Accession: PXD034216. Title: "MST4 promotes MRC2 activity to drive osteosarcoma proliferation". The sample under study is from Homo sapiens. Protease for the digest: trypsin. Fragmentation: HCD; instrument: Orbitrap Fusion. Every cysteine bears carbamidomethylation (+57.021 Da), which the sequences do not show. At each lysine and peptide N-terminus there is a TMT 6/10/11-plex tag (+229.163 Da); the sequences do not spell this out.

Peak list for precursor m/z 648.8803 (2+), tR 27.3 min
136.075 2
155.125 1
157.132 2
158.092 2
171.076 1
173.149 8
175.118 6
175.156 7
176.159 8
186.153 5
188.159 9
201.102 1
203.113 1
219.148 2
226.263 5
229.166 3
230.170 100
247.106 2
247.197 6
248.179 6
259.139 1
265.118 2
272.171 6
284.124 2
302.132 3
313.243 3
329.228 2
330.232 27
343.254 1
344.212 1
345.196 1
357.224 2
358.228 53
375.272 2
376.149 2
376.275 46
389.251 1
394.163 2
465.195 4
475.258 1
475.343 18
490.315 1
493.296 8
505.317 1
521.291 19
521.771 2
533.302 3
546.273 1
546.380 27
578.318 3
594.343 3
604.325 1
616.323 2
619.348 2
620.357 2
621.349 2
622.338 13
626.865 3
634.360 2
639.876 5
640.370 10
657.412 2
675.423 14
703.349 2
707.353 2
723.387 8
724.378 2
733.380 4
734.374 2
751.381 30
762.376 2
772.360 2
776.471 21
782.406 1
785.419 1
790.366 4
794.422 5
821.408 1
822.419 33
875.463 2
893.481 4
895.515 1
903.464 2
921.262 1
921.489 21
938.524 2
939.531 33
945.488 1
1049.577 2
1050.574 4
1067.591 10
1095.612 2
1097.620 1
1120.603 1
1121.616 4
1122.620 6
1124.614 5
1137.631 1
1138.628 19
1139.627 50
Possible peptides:
- QYTEAVK | 99%
Mods: only the fixed ones; Chemical formula: C53[13C]8H99N11[15N]2O17; Monoisotopic mass: 1295.7491 Da; Mass error: -2.4 ppm; Bond coverage: 6 of 6; Order not fixed by the main ion series: none
Fragment annotation:
m/z 230.170: intact tag
m/z 358.228: b1
m/z 376.275: y1
m/z 822.419: b5
m/z 939.531: y6
m/z 751.381: b4
m/z 546.380: y3
m/z 330.232: a1
m/z 921.489: b6
m/z 776.471: y5
m/z 521.291: b2
m/z 475.343: y2
m/z 675.423: y4
m/z 622.338: b3
m/z 640.370: prec-NH3²⁺
m/z 493.296: a2
m/z 723.387: a4
m/z 639.876: prec-H2O²⁺
m/z 794.422: a5
m/z 465.195: internal YTEA
m/z 594.343: a3
m/z 302.132: internal TEA
m/z 136.075: imm Y
m/z 657.412: y4-H2O
m/z 284.124: internal TEA-H2O
m/z 376.149: internal YTE-H2O
m/z 265.118: internal YT
m/z 247.106: internal YT-H2O
m/z 394.163: internal YTE
m/z 604.325: b3-H2O